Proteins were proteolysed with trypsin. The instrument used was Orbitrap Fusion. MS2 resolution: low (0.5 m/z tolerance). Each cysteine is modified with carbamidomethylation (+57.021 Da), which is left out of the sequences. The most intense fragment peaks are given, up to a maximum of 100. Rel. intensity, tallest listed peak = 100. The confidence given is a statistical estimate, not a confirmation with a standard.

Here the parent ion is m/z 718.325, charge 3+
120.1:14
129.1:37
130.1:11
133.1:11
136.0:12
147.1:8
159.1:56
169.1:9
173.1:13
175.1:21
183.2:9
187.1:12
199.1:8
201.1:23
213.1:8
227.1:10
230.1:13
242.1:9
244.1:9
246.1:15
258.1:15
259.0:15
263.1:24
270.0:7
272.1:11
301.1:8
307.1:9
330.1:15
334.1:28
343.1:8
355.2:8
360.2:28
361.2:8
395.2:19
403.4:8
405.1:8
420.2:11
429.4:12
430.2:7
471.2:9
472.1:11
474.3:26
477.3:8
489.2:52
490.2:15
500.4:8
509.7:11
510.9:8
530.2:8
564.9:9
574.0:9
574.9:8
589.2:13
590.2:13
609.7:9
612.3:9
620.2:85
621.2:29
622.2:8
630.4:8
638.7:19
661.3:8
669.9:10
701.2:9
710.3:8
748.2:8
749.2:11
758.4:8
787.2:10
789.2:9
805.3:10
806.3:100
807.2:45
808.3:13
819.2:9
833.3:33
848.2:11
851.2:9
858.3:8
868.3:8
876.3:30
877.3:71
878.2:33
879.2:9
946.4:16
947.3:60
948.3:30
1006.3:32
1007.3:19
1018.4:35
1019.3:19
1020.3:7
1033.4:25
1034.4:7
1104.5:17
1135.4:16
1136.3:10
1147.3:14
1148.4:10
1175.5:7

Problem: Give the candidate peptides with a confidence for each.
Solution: KPESFESAAAEEAWMENAR, probability 0.99

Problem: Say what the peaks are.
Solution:
ion	m/z
y1 +R	175.1
y2 +A	246.1
y3 +N	360.2
y4 +E	489.2
y5 +M	620.2
y6 +W	806.3
y7 +A	877.3
y8 +E	1006.3
y9 +E	1135.4
b3 +KPE	355.2
b5 +SF	589.2
b7 +ES	805.3
b8 +A	876.3
b9 +A	947.3
b9++	474.3
b10 +A	1018.4
b10++	509.7
b12++ +EE	638.7
b15++ +AWM	833.3
y3-NH3	343.1
y4-NH3	472.1
y6-NH3	789.2
b6-NH3	701.2
b7-H2O	787.2
b8-H2O	858.3
b14-H2O++	758.4
imm. F	120.1
imm. W	159.1
y3 iso1	361.2
y4 iso1	490.2
y5 iso1	621.2
y6 iso1	807.2
y7 iso1	878.2
b9 iso1	948.3
y8 iso1	1007.3
b10 iso1	1019.3
y9 iso1	1136.3

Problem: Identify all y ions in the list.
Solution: y1, y2, y3, y4, y5, y6, y7, y8 and y9.

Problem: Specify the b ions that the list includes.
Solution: b3, b5, b7, b8, b9, b10, b12 and b15.

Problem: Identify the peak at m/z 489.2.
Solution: The identity of the m/z 489.2 peak is y4: the last 4 residues (ENAR), charge 1+.

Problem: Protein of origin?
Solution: JIL-1 anchoring and stabilizing protein, isoform A (Jasper, Q9VAA9, Drosophila melanogaster), residues 247 to 265.